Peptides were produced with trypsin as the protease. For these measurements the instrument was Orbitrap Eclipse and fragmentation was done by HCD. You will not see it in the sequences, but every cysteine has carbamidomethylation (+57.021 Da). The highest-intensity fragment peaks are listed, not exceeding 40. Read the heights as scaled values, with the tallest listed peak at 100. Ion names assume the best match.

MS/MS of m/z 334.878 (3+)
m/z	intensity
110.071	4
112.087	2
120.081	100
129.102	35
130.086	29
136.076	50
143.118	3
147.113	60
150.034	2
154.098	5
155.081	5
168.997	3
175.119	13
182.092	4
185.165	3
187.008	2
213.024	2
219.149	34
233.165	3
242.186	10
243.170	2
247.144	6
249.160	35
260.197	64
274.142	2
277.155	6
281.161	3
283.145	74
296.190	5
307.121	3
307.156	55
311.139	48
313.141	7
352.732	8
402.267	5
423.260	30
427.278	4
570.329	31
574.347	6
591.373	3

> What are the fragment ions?
Imm-R-17 112.087
Imm-F 120.081
y1 175.119
b2-18 182.092
b3-18 281.161
y4^2 296.190
y5^2 352.732
y6^2 402.267
y3-17 427.278
y4-17 574.347
y4 591.373

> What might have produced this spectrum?
QAVIFLRR 99%

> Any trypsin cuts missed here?
1, namely after R7.

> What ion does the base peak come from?
The peak at m/z 120.081 is Imm-F: the immonium ion of phenylalanine.

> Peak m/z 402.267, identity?
m/z: 402.267 | Ion: y6^2 | Description: the last 6 residues (VIFLRR), charge 2+